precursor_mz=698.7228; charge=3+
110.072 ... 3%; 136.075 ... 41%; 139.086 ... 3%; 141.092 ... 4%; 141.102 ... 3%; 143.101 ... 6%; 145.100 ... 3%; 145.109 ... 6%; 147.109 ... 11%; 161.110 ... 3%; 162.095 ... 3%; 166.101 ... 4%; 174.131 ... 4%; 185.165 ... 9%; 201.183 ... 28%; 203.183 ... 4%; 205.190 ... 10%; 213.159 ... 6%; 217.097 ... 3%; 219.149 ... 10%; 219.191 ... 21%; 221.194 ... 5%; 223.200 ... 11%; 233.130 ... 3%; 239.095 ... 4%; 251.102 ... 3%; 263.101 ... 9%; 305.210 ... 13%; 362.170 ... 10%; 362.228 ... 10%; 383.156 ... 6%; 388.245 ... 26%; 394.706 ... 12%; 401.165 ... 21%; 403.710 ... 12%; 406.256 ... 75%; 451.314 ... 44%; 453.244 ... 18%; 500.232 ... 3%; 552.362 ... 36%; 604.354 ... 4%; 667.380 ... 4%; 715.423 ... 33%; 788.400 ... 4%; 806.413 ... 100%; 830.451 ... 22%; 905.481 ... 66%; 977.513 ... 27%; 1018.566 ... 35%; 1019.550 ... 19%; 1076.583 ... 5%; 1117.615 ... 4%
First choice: unidentified
Observed mass: 2093.147 Da

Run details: Proteins were digested with trypsin. Analysis was carried out on Q Exactive.